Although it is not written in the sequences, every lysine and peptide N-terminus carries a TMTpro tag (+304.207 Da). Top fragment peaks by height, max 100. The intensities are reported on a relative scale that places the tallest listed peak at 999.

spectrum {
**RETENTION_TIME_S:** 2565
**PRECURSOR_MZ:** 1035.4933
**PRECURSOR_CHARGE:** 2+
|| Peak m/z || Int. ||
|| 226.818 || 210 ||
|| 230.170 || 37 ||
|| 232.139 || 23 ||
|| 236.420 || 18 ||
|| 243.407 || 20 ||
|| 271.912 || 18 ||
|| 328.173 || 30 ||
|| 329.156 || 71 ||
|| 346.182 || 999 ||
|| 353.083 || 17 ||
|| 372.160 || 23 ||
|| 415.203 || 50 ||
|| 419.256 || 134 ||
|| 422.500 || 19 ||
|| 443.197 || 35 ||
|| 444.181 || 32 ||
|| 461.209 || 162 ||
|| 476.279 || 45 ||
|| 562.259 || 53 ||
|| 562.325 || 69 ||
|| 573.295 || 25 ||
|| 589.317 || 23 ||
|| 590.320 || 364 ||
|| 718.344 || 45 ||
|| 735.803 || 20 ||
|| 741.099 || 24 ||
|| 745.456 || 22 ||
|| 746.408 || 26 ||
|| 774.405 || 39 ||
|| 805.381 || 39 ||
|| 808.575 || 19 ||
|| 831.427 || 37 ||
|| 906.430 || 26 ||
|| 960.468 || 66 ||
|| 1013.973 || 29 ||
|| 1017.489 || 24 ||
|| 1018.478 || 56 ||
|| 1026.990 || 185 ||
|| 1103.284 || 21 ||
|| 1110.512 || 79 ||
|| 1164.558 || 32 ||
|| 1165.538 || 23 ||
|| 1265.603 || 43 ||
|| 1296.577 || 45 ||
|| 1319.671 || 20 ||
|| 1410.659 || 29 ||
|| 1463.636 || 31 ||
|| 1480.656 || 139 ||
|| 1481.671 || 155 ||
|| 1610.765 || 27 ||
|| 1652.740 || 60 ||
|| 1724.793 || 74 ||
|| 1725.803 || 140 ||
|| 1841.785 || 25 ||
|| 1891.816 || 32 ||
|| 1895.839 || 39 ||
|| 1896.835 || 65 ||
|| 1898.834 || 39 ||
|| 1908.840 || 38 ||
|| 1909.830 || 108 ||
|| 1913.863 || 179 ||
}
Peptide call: NGNPSGEGFTSGVTN[Deamidated]NGR
Estimated confidence: very high
PTMs: deamidation on N15 | Theoretical neutral mass: 2068.9735 Da | Precursor mass error: -0.7 ppm | Cleavages seen: 14 of 17 | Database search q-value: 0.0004 | Observed mass: 2068.972 Da
Annotated peaks: 346.182 = y3, 590.320 = b3, 461.209 = y4, 1481.671 = y15 13C, 1725.803 = b15 13C, 1480.656 = y15, 419.256 = b1, 1110.512 = y11, 1724.793 = b15, 329.156 = y3-NH3, 562.325 = a3, 960.468 = b7, 562.259 = y5, 476.279 = b2, 1296.577 = y13, 718.344 = y7, 1265.603 = b10, 774.405 = b5, 805.381 = y8, 831.427 = b6, 443.197 = y4-H2O, 444.181 = y4-NH3, 1164.558 = b9, 1463.636 = y15-NH3, 328.173 = y3-H2O, 906.430 = y9, 746.408 = a5, 573.295 = b3-NH3, 1017.489 = b8, 232.139 = y2

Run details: Peptides were produced with trypsin as the protease. MS used: Orbitrap Fusion Lumos.